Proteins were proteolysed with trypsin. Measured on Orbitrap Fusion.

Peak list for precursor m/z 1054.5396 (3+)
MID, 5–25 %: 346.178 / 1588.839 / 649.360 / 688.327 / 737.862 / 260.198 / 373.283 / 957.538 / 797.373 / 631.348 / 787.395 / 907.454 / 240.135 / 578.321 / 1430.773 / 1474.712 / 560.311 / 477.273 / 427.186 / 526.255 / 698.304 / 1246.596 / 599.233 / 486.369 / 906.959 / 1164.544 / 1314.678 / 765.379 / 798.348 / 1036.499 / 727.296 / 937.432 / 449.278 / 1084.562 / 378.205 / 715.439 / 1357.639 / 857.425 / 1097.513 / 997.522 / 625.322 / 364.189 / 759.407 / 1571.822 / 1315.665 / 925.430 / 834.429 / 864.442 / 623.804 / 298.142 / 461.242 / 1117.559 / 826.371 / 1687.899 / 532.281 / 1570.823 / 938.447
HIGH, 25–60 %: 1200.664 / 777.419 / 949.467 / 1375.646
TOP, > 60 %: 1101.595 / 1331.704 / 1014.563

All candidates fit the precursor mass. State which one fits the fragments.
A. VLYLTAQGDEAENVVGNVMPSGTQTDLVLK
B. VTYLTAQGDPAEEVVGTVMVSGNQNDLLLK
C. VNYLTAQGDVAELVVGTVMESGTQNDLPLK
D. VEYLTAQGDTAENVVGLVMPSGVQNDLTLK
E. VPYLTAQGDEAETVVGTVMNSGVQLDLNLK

B, VTYLTAQGDPAEEVVGTVMVSGNQNDLLLK. Matched b and y ions: 1 for A, 22 for B, 1 for C, 2 for D and 9 for E.

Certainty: 99%
Peak labels: 260.198 y2, 373.283 y3, 486.369 y4, 715.439 y6, 957.538 y8, 1014.563 y9, 1101.595 y10, 1200.664 y11, 1331.704 y12, 1430.773 y13, 1588.839 y15, 1687.899 y16, 364.189 b3, 477.273 b4, 578.321 b5, 649.360 b6, 777.419 b7, 949.467 b9, 1117.559 b11, 1246.596 b12, 1375.646 b13, 1474.712 b14, 1084.562 y10-NH3, 1314.678 y12-NH3, 1570.823 y15-H2O, 1571.822 y15-NH3, 346.178 b3-H2O, 560.311 b5-H2O, 631.348 b6-H2O, 759.407 b7-H2O, 1357.639 b13-H2O, 449.278 a4, 298.142 int PAE, 378.205 int TYL, 427.186 int PAEE, 526.255 int PAEEV, 625.322 int PAEEVV